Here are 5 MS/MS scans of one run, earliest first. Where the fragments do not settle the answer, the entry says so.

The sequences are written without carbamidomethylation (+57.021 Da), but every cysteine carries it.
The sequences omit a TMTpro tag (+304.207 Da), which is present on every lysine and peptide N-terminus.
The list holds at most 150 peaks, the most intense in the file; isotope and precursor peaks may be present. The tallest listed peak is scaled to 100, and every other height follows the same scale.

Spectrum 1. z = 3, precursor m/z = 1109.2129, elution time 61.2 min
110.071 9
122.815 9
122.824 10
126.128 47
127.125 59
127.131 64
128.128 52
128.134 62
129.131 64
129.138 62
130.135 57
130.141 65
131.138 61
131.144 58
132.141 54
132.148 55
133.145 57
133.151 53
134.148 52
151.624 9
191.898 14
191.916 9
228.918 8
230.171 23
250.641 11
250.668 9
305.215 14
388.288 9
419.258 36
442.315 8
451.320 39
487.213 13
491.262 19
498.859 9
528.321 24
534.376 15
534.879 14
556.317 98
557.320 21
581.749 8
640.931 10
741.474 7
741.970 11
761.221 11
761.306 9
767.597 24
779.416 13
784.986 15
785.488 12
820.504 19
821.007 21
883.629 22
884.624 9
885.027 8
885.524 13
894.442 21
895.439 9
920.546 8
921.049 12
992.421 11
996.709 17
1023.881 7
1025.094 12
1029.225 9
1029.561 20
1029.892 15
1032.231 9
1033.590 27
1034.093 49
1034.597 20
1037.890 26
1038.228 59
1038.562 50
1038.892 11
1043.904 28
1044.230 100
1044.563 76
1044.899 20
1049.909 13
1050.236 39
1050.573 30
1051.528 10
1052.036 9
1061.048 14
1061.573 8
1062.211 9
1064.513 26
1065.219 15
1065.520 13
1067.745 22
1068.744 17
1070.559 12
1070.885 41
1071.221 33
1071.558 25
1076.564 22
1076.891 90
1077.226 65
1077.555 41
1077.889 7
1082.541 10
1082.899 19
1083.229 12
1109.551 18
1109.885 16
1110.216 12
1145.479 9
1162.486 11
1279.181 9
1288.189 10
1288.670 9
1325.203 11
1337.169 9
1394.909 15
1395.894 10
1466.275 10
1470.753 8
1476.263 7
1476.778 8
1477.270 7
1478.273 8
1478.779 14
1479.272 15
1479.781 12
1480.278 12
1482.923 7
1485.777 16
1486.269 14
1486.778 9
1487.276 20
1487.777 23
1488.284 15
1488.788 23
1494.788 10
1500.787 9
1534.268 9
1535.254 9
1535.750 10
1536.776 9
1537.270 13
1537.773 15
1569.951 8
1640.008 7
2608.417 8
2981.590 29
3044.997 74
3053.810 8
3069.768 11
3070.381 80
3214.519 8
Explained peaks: y1 (451.320); y2 (883.629); y2²⁺ (442.315); y3 (996.709); y3²⁺ (498.859); y4 (1067.745); y4²⁺ (534.376); y7²⁺ (640.931); y9 (1394.909); y10²⁺ (741.474); y11²⁺ (784.986); y12 (1640.008); y12²⁺ (820.504); y13²⁺ (885.027); y14²⁺ (920.546); y16²⁺ (1033.590); b1 (419.258); b2 (556.317); b6 (992.421); b5-H3PO4 (779.416); b6-H3PO4 (894.442); b8-H3PO4 (1162.486); b8-H3PO4²⁺ (581.749); a2 (528.321); prec-H3PO4³⁺ (1076.564); imm H (110.071); cleaved tag (305.215); reporter (126.128); reporter (127.125); reporter (127.131); reporter (128.128); reporter (128.134); reporter (129.131); reporter (129.138); reporter (130.135); reporter (130.141); reporter (131.138); reporter (131.144); reporter (132.141); reporter (132.148); reporter (133.145); reporter (133.151); reporter (134.148); y4²⁺+i (534.879); b2+i (557.320); y10²⁺+i (741.970); y11²⁺+i (785.488); y12²⁺+i (821.007); y13²⁺+i (885.524); b6-H3PO4+i (895.439); y14²⁺+i (921.049); y16²⁺+i (1034.093); y16²⁺+2i (1034.597); y4+i (1068.744)
Proposed peptide: NHPGS(ph)DTS(ph)PEAEASSGGGGVALKK (fairly high); alternatively NHPGS(ph)DT(ph)SPEAEASSGGGGVALKK (very low)
The site of the modification is ambiguous.
Modified residues: phosphorylation on S5 and phosphorylation on S8 | Molecular formula: C116[13C]21H226N32[15N]6O52P2 | Monoisotopic mass: 3324.6210 Da

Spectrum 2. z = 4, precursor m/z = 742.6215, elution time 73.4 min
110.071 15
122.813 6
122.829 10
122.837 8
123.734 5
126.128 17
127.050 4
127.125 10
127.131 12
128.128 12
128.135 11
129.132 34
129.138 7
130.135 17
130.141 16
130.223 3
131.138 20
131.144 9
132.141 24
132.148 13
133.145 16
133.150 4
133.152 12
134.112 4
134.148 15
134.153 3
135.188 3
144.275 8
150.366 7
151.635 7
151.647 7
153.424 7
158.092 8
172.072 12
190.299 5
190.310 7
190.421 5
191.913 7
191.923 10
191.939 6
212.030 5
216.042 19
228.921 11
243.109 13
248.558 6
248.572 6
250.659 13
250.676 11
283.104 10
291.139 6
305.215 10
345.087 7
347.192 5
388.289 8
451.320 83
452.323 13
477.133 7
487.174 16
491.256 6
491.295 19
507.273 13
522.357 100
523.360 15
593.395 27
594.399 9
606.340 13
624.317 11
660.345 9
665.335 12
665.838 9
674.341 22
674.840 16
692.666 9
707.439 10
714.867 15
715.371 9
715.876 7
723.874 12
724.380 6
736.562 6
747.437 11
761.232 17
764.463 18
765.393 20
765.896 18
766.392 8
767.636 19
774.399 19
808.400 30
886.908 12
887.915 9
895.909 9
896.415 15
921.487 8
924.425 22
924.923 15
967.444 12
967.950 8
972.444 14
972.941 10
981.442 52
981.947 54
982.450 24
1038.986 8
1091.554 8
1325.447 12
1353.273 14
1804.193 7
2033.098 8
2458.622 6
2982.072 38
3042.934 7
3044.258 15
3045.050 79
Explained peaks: y1 (451.320); y2 (522.357); y3 (593.395); y4 (707.439); y5 (764.463); b2 (507.273); b3 (606.340); b5 (808.400); b6 (921.487); b10²⁺ (674.341); b11²⁺ (723.874); b12²⁺ (774.399); b13²⁺ (895.909); b14²⁺ (924.425); b15²⁺ (981.442); y5-NH3 (747.437); b8-H2O (1091.554); b10-H2O²⁺ (665.335); b11-H2O²⁺ (714.867); b12-H2O²⁺ (765.393); b13-H2O²⁺ (886.908); b15-H2O²⁺ (972.444); int GN (172.072); int GNA (243.109); int TY(ph) (345.087); imm H (110.071); imm Y(ph) (216.042); cleaved tag (305.215); reporter (126.128); reporter (127.125); reporter (127.131); reporter (128.128); reporter (128.135); reporter (129.132); reporter (129.138); reporter (130.135); reporter (130.141); reporter (131.138); reporter (131.144); reporter (132.141); reporter (132.148); reporter (133.145); reporter (133.150); reporter (133.152); reporter (134.148); reporter (134.153); y1+i (452.323); y2+i (523.360); y3+i (594.399); b10-H2O²⁺+i (665.838); b10²⁺+i (674.840); b11-H2O²⁺+i (715.371); b11-H2O²⁺+2i (715.876); b11²⁺+i (724.380); b12-H2O²⁺+i (765.896); b12-H2O²⁺+2i (766.392); b13²⁺+i (896.415); b14²⁺+i (924.923); b15-H2O²⁺+i (972.941); b15²⁺+i (981.947); b15²⁺+2i (982.450)
Proposed peptide: SDVSDISTHTVTY(ph)GNIEGNAAK (medium); alternatively SDVSDIS(ph)THTVTYGNIEGNAAK (very low)
The site of the modification is ambiguous.

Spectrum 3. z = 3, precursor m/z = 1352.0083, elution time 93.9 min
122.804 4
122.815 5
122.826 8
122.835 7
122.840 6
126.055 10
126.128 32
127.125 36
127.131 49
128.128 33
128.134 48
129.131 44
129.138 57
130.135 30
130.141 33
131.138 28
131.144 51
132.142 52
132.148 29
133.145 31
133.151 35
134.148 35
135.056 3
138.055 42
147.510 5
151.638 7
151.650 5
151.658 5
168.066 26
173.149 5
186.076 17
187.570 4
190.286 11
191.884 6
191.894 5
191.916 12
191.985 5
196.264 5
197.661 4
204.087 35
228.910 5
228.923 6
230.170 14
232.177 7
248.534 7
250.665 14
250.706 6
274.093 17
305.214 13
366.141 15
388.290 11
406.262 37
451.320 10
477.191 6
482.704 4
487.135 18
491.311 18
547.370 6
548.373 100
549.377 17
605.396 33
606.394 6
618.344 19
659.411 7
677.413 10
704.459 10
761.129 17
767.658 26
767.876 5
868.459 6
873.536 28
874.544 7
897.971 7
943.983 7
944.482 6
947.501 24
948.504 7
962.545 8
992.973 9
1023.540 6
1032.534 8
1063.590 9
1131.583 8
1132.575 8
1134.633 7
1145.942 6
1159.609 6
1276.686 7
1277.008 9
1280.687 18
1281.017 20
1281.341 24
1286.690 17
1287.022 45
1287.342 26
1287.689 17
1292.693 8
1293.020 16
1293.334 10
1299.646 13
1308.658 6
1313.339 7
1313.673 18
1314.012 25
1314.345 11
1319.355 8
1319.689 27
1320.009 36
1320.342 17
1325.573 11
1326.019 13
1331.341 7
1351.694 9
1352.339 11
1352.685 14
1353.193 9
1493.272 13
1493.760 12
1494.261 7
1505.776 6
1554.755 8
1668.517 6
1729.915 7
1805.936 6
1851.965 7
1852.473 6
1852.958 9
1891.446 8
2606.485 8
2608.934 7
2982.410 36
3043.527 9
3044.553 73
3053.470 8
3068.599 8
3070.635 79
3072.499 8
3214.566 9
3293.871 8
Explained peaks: y1 (451.320); y2 (548.373); y3 (677.413); y5 (873.536); y14²⁺ (992.973); b1 (406.262); b3 (618.344); b6 (947.501); b8 (1131.583); b17²⁺ (1299.646); y3-H2O (659.411); y14-H3PO4²⁺ (943.983); prec-H3PO4³⁺ (1319.355); cleaved tag (305.214); reporter (126.128); reporter (127.125); reporter (127.131); reporter (128.128); reporter (128.134); reporter (129.131); reporter (129.138); reporter (130.135); reporter (130.141); reporter (131.138); reporter (131.144); reporter (132.142); reporter (132.148); reporter (133.145); reporter (133.151); reporter (134.148); y2+i (549.377); y5+i (874.544); y14-H3PO4²⁺+i (944.482); b6+i (948.504); prec-H3PO4³⁺+i (1319.689)
Proposed peptide: TPDSLEPSPLKES(ph)PCRDSLESS(ph)PVEPK (low); alternatively TPDSLEPSPLKES(ph)PCRDS(ph)LESSPVEPK (very low); alternatively TPDSLEPSPLKES(ph)PCRDSLES(ph)SPVEPK (very low)
The site of the modification is ambiguous.

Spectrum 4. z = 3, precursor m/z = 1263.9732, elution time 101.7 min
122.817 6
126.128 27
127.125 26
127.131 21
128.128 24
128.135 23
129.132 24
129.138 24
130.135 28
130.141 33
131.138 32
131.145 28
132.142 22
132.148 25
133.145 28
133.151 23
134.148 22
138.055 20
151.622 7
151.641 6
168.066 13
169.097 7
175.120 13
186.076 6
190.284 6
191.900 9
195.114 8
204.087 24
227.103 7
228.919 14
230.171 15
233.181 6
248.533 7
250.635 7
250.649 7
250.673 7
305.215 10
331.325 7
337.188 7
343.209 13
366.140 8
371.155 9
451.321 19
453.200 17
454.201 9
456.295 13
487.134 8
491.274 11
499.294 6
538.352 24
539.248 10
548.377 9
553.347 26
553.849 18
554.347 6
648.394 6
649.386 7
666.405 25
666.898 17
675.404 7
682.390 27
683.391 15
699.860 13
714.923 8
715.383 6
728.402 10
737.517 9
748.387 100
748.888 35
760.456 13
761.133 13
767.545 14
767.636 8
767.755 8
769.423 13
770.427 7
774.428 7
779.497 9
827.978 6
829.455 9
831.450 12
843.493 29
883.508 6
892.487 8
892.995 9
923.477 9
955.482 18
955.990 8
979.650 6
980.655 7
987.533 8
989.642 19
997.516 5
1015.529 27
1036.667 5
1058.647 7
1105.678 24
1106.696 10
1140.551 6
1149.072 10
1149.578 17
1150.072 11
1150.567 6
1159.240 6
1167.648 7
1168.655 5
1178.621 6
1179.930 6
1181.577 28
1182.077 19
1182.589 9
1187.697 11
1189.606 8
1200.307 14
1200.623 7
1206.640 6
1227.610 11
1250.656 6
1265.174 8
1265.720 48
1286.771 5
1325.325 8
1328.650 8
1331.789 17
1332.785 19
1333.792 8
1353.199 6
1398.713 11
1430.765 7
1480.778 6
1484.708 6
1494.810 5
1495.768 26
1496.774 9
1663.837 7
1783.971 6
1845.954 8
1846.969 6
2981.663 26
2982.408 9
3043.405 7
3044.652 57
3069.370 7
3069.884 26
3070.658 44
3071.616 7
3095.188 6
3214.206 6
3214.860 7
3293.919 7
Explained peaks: y1 (175.120); y3 (343.209); y4 (456.295); y6 (682.390); y7 (769.423); b1 (737.517); b3 (979.650); b4 (1036.667); b7²⁺ (715.383); b5-H3PO4 (1105.678); b5-H3PO4²⁺ (553.347); b7-H3PO4 (1331.789); b8-H3PO4²⁺ (714.923); b10-H3PO4²⁺ (827.978); b11-H3PO4 (1783.971); b11-H3PO4²⁺ (892.487); cleaved tag (305.215); reporter (126.128); reporter (127.125); reporter (127.131); reporter (128.128); reporter (128.135); reporter (129.132); reporter (129.138); reporter (130.135); reporter (130.141); reporter (131.138); reporter (131.145); reporter (132.142); reporter (132.148); reporter (133.145); reporter (133.151); reporter (134.148); b5-H3PO4²⁺+i (553.849); b5-H3PO4²⁺+2i (554.347); y6+i (683.391); y7+i (770.427); b11-H3PO4²⁺+i (892.995); b3+i (980.655); b7-H3PO4+i (1332.785); b7-H3PO4+2i (1333.792)
Proposed peptide: KLEGS(ph)PEPPEEPGPNTQGDM(ox)LLSPELPAR (fairly high)
Modified residues: phosphorylation on S5 and oxidation on M20 | Molecular formula: C149[13C]14H264N37[15N]4O57PS | Monoisotopic mass: 3788.8829 Da

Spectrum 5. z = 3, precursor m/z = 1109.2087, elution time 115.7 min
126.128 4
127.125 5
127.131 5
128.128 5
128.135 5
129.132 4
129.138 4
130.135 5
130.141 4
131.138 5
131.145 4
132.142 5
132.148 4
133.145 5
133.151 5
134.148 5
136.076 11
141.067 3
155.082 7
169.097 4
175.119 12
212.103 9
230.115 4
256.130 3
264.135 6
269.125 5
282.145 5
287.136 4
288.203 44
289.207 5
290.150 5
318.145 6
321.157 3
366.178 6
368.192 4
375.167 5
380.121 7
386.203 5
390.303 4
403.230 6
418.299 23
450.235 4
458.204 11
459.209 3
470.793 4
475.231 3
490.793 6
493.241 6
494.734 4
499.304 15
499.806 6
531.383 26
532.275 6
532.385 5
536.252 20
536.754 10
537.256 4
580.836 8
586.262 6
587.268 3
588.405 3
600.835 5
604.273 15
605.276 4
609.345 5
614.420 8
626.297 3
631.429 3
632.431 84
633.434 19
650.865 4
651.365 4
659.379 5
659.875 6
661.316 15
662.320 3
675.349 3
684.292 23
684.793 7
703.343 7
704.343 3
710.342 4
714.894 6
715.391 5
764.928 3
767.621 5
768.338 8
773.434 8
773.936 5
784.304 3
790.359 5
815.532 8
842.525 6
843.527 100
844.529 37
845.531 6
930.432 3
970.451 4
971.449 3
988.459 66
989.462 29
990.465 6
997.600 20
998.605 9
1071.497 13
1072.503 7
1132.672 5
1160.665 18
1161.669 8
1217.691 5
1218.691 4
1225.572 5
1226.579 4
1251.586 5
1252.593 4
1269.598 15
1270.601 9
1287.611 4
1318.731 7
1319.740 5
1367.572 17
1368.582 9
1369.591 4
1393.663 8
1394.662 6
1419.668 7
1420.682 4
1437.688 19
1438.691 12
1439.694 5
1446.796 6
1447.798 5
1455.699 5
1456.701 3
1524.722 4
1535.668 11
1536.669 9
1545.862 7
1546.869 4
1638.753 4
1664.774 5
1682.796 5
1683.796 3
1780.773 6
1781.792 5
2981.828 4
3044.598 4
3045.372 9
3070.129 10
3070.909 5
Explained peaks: y1 (175.119); y2 (288.203); y3 (403.230); y4 (532.275); y5 (661.316); y6 (790.359); y8 (988.459); y8²⁺ (494.734); y11 (1367.572); y11²⁺ (684.292); y13 (1535.668); y13²⁺ (768.338); y16 (1780.773); b1 (418.299); b2 (531.383); b3 (632.431); b5 (843.527); b7 (997.600); b8 (1160.665); b9 (1217.691); b10 (1318.731); b11 (1446.796); b12 (1545.862); y3-NH3 (386.203); y8-H2O (970.451); y9-H3PO4 (1071.497); y9-H3PO4²⁺ (536.252); y11-H3PO4 (1269.598); y13-H3PO4 (1437.688); y14-H3PO4 (1524.722); y16-H3PO4 (1682.796); b3-H2O (614.420); a1 (390.303); a5 (815.532); a8 (1132.672); int PG (155.082); int PA (169.097); int PN (212.103); int TQ (230.115); int SPA (256.130); int NPG (269.125); int GTQ (287.136); int PGY (318.145); int PNPG (366.178); int PGYG (375.167); int PTT(ph) (380.121); int PNPGYG (586.262); int PGYGTQ (604.273); imm Y (136.076); reporter (126.128); reporter (127.125); reporter (127.131); reporter (128.128); reporter (128.135); reporter (129.132); reporter (129.138); reporter (130.135); reporter (130.141); reporter (131.138); reporter (131.145); reporter (132.142); reporter (132.148); reporter (133.145); reporter (133.151); reporter (134.148); y2+i (289.207); b2+i (532.385); y9-H3PO4²⁺+i (536.754); y9-H3PO4²⁺+2i (537.256); int PNPGYG+i (587.268); int PGYGTQ+i (605.276); b3+i (633.434); y5+i (662.320); y11²⁺+i (684.793); b5+i (844.529); b5+2i (845.531); y8-H2O+i (971.449); y8+i (989.462); y8+2i (990.465); b7+i (998.605); y9-H3PO4+i (1072.503); b8+i (1161.669); b9+i (1218.691); y11-H3PO4+i (1270.601); b10+i (1319.740); y11+i (1368.582); y11+2i (1369.591); y13-H3PO4+i (1438.691); y13-H3PO4+2i (1439.694); b11+i (1447.798); y13+i (1536.669); b12+i (1546.869); y16-H3PO4+i (1683.796)
Proposed peptide: LLTPNPGYGTQVGTSPAPTT(ph)PTEEEDLR (high)
Modified residues: phosphorylation on T20 | Molecular formula: C135[13C]7H227N34[15N]2O53P | Monoisotopic mass: 3324.6087 Da

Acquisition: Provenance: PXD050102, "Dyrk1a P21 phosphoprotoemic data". organism=Mus musculus. The study characterises knock-in mice carrying a human autism-linked Dyrk1a frameshift mutation (I48K) and tests whether early chronic lithium treatment rescues their phenotypes. Whole-brain phospho-proteomes were compared between wild-type and mutant mice, vehicle- or lithium-treated, at postnatal day 21. Only two fraction runs are deposited, so each run likely holds several conditions. Whole brains snap-frozen, trypsin-digested, fractionated by solid-phase extraction; phosphopeptides enriched by site-specific antibody immunoaffinity (protein A beads); LC-MS/MS on Orbitrap Fusion. Conditions of this sample: material: whole brain; time: postnatal day 21; extract: phosphopeptide immunoaffinity enrichment. Proteolysis was carried out with trypsin. Instrument: Orbitrap Fusion, HCD.